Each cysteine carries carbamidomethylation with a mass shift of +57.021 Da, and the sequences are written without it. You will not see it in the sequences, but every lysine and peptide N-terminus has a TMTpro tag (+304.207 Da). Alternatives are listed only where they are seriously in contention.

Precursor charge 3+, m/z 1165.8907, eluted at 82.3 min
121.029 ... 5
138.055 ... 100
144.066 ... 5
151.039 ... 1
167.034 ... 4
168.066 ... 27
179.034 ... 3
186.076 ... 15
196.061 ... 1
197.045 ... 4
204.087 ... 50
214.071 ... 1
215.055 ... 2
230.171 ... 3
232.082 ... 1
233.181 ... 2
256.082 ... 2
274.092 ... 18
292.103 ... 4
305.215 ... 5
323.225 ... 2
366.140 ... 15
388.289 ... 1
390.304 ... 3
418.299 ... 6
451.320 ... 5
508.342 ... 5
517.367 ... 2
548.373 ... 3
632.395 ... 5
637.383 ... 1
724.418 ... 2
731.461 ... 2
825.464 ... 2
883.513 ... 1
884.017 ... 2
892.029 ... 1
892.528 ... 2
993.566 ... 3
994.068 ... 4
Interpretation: IVDVN(+1710.60)LTSEGK selected as M+2 [0.90]
PTMs: an N-glycan of composition HexNAc3Hex5NeuAc1 on N5; Chemical formula: C131[13C]14H243N19[15N]4O73; Monoisotopic mass: 3492.6361 Da; Explained intensity: 88%; Cleavages seen: 9 of 10; Neutral mass: 3494.650 Da (M+2 peak); Order taken from the database: N5-L6
Peak labels:
mz,ion
138.055,oxonium HexNAc fragment
144.066,oxonium HexNAc fragment
168.066,oxonium HexNAc-2H2O
186.076,oxonium HexNAc-H2O
204.087,oxonium HexNAc
274.092,oxonium NeuAc-H2O
292.103,oxonium NeuAc
305.215,tag ion
366.140,oxonium HexHexNAc
390.304,a1
418.299,b1
451.320,y1
508.342,y2
517.367,b2
632.395,b3
637.383,y3
724.418,y4
731.461,b4
825.464,y5
892.029,Y0++
892.528,Y0++ M+1
993.566,Y1++
994.068,Y1++ M+1

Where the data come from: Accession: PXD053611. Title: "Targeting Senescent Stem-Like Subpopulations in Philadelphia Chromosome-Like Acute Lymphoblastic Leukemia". The sample originates from Mus musculus. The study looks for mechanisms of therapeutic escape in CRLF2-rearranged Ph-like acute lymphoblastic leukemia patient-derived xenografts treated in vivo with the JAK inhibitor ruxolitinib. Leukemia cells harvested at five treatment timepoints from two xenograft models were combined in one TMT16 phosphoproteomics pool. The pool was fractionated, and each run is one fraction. Recorded for this sample: run type: fraction series; material: leukemia cells from xenograft; health: CRLF2-rearranged Ph-like B-cell acute lymphoblastic leukemia; treatment: ruxolitinib in vivo; extract: TiO2 phosphopeptide enrichment; mixed channels: ruxolitinib 0, 3, 7, 28, 56 days in two xenograft models; fraction: 17. Digested with trypsin. The instrument was Q Exactive HF, and the fragmentation method was HCD.